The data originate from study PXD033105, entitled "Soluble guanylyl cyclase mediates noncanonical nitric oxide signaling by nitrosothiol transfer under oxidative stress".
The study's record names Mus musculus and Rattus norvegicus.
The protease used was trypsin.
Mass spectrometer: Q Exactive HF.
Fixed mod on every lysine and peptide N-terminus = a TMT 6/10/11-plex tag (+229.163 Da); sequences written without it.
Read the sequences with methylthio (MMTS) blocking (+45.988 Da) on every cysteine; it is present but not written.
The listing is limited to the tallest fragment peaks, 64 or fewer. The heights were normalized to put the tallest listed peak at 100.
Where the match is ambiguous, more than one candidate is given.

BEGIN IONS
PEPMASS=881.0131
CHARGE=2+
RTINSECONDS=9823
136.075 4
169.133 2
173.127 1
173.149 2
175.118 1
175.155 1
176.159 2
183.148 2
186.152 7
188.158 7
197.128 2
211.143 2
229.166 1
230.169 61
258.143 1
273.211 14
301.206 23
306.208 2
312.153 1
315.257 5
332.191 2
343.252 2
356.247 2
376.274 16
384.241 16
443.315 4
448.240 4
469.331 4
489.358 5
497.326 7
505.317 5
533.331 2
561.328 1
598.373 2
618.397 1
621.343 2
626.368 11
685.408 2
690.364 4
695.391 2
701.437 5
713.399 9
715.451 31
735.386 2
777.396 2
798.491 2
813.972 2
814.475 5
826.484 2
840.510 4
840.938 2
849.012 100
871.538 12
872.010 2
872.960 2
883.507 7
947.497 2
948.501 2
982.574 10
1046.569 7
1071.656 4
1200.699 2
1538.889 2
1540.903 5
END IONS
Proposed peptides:
- AM[Oxidation]LESIGVPLEK 99%
Modified residues: oxidation on M2
Molecular formula: C73[13C]8H139N15[15N]2O23S
Mass error: -2.4 ppm
Backbone bonds with an ion: 11 of 11
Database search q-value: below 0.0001
Observed mass: 1760.012 Da
Marked peaks: 230.17 (intact tag), 258.14 (internal-SIG), 273.21 (a1), 301.21 (b1), 376.27 (y1), 384.24 (b2-CH4SO), 448.24 (b2), 497.33 (b3-CH4SO), 505.32 (y2), 533.33 (a3), 561.33 (b3), 618.40 (y3), 626.37 (b4-CH4SO), 690.36 (b4), 713.40 (b5-CH4SO), 715.45 (y4), 777.40 (b5), 826.48 (b6-CH4SO), 849.01 (parent-CH4SO++), 871.54 (y6), 872.01 (parent-H2O++), 883.51 (b7-CH4SO), 947.50 (b7), 982.57 (b8-CH4SO), 1046.57 (b8), 1071.66 (y8), 1200.70 (y9)